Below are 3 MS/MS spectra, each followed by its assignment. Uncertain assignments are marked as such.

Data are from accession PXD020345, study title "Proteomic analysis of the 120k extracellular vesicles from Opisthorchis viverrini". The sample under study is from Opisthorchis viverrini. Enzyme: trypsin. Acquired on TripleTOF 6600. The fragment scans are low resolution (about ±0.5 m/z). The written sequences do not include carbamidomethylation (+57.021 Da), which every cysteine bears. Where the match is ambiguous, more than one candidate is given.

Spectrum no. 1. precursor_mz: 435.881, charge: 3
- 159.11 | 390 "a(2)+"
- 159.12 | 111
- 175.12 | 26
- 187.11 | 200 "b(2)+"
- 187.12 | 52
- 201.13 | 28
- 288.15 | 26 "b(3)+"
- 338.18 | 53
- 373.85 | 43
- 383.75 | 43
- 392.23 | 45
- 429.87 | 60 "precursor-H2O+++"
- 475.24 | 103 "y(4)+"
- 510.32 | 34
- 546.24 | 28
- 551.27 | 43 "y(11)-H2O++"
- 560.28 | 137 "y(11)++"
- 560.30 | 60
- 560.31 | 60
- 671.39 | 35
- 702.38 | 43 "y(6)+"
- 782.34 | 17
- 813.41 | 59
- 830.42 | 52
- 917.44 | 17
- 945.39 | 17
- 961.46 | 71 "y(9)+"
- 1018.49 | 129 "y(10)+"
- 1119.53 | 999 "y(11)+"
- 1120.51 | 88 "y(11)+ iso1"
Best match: DATGSGDQVLTNK
Reliability: 0.90
Cleavages seen: 5 of 12 | Observed mass: 1304.621 Da

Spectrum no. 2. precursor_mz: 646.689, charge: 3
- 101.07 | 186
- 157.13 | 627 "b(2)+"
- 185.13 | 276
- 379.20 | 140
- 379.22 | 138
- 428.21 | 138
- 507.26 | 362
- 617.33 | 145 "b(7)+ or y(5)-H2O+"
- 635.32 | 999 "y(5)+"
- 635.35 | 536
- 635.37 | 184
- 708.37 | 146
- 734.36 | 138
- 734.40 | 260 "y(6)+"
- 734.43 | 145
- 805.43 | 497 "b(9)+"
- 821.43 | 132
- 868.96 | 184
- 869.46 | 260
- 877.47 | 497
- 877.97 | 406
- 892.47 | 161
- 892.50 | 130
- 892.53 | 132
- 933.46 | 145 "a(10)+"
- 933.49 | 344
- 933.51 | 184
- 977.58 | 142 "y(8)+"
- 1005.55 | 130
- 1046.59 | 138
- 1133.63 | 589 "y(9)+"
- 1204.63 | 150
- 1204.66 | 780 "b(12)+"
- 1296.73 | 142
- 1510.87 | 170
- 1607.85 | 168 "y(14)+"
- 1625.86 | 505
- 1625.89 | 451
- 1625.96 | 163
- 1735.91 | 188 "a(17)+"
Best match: GVSSQSASTRSRVLALYR
Reliability: 0.90
Cleavages seen: 6 of 17 | Observed mass: 1937.045 Da

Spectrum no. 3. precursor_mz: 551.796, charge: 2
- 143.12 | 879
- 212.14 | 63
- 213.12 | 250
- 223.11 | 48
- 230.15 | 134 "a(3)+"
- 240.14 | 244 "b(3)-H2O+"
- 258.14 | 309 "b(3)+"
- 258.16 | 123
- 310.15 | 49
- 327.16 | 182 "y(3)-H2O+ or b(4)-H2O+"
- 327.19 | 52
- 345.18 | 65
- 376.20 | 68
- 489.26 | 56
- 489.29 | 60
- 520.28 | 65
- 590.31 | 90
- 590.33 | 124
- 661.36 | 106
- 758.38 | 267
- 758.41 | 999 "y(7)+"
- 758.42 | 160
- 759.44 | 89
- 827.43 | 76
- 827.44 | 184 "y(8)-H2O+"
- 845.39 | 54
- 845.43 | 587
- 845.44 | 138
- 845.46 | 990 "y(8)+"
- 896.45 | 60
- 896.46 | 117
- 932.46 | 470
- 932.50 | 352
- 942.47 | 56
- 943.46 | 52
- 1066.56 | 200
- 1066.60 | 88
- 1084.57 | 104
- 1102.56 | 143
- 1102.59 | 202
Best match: GEASSNVILGR
Reliability: 0.45
Competing matches: another sequence or form (0.55)
Observed mass: 1101.577 Da